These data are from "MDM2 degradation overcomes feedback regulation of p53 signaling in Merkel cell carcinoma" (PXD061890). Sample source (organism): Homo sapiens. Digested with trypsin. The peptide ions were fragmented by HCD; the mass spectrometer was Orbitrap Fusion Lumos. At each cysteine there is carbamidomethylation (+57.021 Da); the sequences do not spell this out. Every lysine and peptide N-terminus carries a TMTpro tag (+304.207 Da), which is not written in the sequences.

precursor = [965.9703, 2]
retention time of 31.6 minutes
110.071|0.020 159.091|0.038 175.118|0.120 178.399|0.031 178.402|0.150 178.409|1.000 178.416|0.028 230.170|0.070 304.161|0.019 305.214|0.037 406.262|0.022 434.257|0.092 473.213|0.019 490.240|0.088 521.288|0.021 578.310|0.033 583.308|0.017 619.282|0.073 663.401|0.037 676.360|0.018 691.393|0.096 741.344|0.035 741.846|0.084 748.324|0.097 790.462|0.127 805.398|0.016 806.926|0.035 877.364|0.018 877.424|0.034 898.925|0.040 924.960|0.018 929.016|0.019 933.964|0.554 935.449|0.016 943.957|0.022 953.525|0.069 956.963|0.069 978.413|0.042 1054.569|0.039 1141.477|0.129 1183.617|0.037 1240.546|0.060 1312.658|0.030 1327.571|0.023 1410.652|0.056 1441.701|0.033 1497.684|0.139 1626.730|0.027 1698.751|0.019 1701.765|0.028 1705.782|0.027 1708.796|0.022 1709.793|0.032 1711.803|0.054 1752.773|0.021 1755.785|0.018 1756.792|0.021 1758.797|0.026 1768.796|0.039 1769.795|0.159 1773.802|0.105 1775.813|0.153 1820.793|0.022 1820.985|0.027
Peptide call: ESGLVYTEEEWER
Probability correct: 99%
Theoretical neutral mass: 1929.9281 Da | Mass error: -1.1 ppm | Intensity explained: 35% | Neutral mass: 1929.926 Da | Residues whose order the peaks leave open: none
Ions assigned:
175.118: y1
304.161: y2
490.240: y3
619.282: y4
748.324: y5
877.364: y6
978.413: y7
1141.477: y8
1240.546: y9
1410.652: y11
1497.684: y12
434.257: b1
521.288: b2
578.310: b3
691.393: b4
790.462: b5
953.525: b6
1054.569: b7
1183.617: b8
1312.658: b9
1441.701: b10
473.213: y3-NH3
406.262: a1
663.401: a4
956.963: p-H2O++
159.091: imm W
305.214: whole tag